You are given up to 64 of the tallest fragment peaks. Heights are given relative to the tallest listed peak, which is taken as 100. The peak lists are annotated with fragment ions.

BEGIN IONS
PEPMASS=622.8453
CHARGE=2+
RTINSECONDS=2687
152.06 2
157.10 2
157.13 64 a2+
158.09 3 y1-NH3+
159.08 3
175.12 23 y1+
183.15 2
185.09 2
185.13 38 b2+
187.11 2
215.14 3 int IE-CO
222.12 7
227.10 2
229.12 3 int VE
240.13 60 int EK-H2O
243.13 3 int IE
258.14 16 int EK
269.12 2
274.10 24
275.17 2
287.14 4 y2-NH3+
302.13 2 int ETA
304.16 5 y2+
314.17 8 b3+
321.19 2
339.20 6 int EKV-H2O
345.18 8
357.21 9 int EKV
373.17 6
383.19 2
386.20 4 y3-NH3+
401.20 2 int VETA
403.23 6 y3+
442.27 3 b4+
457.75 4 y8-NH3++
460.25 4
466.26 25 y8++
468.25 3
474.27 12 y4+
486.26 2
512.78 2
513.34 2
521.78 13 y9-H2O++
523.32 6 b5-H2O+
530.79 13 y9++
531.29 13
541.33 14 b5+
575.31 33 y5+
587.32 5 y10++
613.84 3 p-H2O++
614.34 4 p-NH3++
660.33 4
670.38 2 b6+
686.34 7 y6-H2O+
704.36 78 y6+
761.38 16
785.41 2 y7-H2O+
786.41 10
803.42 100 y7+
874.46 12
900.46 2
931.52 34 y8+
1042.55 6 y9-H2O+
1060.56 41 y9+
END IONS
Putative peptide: AIEKVETAVER (confidence 99%)
Mods: none
Intensity explained: 83%
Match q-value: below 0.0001
Protein: Iron-sulfur cluster-binding protein (SPO2041, Q5LRT3)
Location: 619-629
Species: Ruegeria pomeroyi
Neutral mass: 1243.676 Da
Another precursor seems to contribute: TGDVITEAGQQK, 2+, precursor 623.82. Ions: 159.08 (b2+) | 274.10 (b3+) | 275.17 (y2+) | 373.17 (b4+) | 460.25 (y4+) | 486.26 (b5+) | 531.29 (y5+) | 660.33 (y6+) | 761.38 (y7+) | 874.46 (y8+)

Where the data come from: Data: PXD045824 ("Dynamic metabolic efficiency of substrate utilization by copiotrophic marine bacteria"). The study covers Alteromonas macleodii and Ruegeria pomeroyi DSS-3. Proteins were subjected to digestion with trypsin. Measurements were performed with Orbitrap Fusion as the instrument.